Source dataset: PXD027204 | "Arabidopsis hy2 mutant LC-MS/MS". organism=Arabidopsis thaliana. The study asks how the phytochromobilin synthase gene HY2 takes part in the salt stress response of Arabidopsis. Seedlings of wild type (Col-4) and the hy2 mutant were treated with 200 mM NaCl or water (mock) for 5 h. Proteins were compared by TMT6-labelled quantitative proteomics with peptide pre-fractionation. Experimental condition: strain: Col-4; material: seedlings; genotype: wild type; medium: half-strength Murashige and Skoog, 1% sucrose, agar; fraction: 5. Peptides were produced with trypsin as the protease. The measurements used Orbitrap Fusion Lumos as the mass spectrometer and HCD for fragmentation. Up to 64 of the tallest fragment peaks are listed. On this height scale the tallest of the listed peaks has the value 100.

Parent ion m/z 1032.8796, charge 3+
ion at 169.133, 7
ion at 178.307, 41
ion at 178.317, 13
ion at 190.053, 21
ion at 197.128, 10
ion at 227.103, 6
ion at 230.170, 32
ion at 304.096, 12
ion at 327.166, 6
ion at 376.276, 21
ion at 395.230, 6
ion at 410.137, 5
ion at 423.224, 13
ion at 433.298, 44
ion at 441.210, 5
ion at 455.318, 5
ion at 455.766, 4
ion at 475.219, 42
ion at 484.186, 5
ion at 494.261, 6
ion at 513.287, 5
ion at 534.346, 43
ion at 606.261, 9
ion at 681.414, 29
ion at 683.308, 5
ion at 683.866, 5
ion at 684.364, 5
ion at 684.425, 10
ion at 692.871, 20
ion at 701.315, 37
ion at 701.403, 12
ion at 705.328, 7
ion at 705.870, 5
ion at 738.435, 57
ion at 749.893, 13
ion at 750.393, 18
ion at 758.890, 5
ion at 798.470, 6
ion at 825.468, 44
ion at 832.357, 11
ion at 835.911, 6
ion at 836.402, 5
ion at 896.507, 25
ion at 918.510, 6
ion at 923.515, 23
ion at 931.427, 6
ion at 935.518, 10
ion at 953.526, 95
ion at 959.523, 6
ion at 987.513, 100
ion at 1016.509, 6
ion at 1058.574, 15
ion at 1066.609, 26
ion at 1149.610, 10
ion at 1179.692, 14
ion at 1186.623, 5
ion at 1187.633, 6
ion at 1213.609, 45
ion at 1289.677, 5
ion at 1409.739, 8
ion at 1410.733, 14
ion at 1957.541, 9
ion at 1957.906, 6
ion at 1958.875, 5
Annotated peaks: [(376.276, "y1"), (433.298, "y2"), (534.346, "y3"), (681.414, "y4"), (738.435, "y5"), (825.468, "y6"), (896.507, "y7"), (953.526, "y8"), (1066.609, "y9"), (1179.692, "y10"), (190.053, "b1"), (304.096, "b2"), (987.513, "b6"), (494.261, "b6 2+"), (1213.609, "b8"), (1409.739, "b10"), (935.518, "y8-H2O"), (484.186, "b4-H2O"), (923.515, "b6-CH4SO"), (1149.610, "b8-CH4SO"), (959.523, "a6"), (169.133, "int(PV-CO)"), (197.128, "int(PV)"), (227.103, "int(PE)"), (327.166, "int(PTQ)"), (410.137, "int(YDM)"), (423.224, "int(PEPV)"), (441.210, "int(NPTQ)"), (455.318, "int(K[TMT6plex]P)"), (475.219, "int(PVYD)"), (606.261, "int(PVYDM)"), (684.425, "int(PTQK[TMT6plex])"), (701.315, "int(PEPVYD)"), (705.328, "int(PVYDMV)"), (230.170, "whole tag")]
Proposed sequence: [Acetyl]-M[Oxidation]NPTQK[TMT6plex]PEPVYDMVILGASGFTGK[TMT6plex]
Confidence: 99%
Modified residues: acetylation on the N-terminus, oxidation on M1, a TMT 6/10/11-plex tag on K6 and a TMT 6/10/11-plex tag on K24 | Chemical formula: C133[13C]8H224N30[15N]2O41S2 | Theoretical neutral mass: 3095.6077 Da | Precursor mass error: +3.0 ppm | Backbone bonds with an ion: 15 of 23 | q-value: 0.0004 | Protein match: Probable mitochondrial saccharopine dehydrogenase-like oxidoreductase At5g39410 (At5g39410, Q8LGI2) | Residues: 1-24 | Organism: Arabidopsis thaliana | Observed mass: 3095.617 Da | Stretches of unproven order: P3-K6, P7-E8, P9-V10, Y11-V14